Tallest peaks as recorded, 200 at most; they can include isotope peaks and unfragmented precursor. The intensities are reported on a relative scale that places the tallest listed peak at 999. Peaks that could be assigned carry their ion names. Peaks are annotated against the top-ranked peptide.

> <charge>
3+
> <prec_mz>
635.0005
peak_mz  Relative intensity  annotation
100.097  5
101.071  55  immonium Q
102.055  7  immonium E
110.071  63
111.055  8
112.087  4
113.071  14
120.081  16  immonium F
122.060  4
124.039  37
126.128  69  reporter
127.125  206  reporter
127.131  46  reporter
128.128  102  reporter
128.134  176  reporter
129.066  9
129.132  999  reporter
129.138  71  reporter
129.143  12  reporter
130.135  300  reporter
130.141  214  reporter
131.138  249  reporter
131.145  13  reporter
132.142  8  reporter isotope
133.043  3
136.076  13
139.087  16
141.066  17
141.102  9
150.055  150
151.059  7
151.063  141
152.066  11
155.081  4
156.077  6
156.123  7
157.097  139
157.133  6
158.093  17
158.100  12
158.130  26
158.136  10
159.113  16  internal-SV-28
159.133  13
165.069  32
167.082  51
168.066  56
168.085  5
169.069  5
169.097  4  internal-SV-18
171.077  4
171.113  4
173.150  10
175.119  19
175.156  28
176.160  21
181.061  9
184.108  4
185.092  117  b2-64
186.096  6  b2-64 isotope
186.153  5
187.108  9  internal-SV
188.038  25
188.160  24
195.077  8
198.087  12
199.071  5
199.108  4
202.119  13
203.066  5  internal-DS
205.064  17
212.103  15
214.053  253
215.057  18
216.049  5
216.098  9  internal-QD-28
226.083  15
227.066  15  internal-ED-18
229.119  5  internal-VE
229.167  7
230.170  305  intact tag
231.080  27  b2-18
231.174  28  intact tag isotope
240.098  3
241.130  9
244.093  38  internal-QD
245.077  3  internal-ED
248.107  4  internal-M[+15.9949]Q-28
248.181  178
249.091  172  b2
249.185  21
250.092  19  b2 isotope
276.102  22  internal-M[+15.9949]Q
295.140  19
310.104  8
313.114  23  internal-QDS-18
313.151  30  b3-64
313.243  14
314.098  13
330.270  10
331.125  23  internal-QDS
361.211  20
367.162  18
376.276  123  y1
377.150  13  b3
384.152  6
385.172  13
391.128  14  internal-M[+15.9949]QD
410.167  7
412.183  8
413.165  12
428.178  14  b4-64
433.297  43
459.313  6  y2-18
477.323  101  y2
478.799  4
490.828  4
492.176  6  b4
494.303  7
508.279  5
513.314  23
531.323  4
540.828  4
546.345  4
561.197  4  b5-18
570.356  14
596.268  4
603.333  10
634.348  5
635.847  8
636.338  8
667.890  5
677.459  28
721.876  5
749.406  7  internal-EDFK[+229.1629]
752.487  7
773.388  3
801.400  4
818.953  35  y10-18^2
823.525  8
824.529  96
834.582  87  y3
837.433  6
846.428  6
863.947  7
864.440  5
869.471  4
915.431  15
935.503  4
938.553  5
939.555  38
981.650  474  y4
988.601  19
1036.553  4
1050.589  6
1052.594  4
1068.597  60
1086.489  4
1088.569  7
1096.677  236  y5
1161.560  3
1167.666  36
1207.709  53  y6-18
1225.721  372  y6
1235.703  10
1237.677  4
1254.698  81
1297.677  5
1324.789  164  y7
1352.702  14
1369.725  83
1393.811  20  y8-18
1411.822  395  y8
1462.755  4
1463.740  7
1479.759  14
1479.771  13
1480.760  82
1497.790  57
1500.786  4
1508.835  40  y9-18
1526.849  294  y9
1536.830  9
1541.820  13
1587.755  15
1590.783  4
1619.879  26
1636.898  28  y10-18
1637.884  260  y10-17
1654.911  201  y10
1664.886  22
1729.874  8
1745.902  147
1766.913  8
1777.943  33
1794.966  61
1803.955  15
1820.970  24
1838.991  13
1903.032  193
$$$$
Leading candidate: TM[+15.9949]QDSVEDFK[+229.1629]TK[+229.1629]
Estimated confidence: confident
Calculated monoisotopic mass: 1901.9810 Da
Share of listed intensity explained: 66%
Backbone bonds with an ion: 10 of 11
Protein match: Keratin, type II cytoskeletal 4 (KRT4, P19013)
Location: 215-226

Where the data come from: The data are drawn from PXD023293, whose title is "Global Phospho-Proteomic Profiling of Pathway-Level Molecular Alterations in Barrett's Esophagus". This one is from Homo sapiens. The sample: material: esophageal biopsy; multiplexed: Barrett's esophagus, paired adjacent normal and non-Barrett's control biopsies. The protein sample was treated with trypsin for digestion. Instrument = Q Exactive HF-X. Processing: isotope clusters collapsed and converted to charge 1; other peaks left as measured.